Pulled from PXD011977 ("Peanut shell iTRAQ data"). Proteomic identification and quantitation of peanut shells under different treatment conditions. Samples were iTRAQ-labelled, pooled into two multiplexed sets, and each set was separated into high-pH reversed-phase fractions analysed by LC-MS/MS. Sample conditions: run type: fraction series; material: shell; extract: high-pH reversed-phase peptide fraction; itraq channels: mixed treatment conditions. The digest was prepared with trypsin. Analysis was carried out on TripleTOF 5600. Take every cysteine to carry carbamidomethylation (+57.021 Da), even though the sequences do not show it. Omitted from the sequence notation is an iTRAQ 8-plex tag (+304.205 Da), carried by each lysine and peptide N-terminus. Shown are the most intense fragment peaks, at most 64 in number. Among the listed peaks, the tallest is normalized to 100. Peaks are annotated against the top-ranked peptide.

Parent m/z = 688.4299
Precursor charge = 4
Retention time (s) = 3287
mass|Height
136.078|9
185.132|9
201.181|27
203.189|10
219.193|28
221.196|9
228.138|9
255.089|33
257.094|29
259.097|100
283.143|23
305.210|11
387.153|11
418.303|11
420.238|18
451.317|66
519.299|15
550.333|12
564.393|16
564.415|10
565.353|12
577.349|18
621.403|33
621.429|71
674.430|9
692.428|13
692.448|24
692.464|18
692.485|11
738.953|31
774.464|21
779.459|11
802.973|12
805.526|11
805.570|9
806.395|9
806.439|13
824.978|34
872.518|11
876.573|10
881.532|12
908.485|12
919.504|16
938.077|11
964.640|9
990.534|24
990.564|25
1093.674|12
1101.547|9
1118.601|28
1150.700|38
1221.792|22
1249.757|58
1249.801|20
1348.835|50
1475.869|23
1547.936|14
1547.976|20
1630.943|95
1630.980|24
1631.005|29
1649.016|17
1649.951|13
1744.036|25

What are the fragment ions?
451.32 (y1 +K) | 564.39 (y2 +L) | 621.43 (y3 +G) | 692.46 (y4 +A) | 876.57 (y6 +AL) | 964.64 (b3 +KLN) | 1093.67 (b4 +E) | 1150.70 (b5 +G) | 1249.76 (b6 +V) | 1348.84 (b7 +V) | 738.95 (b8++ +Q) | 1547.94 (b9 +A) | 774.46 (b9++) | 1649.02 (b10 +T) | 881.53 (b11++ +L) | 938.08 (b12++ +L) | 1630.98 (b10-H2O) | 1744.04 (b11-H2O) | 872.52 (b11-H2O++) | 305.21 (cleaved tag)

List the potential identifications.
KLNEGVVQATLLALAGLK
Confidence: confident, 99%

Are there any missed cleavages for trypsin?
The sequence shows 1: after K1.

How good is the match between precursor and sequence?
Against the calculated m/z of 688.4372, the error is -10.6 ppm.

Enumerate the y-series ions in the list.
y1, y2, y3, y4 and y6.

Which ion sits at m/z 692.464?
The ion at m/z 692.464 is y4, corresponding to the last 4 residues (AGLK), charge 1+.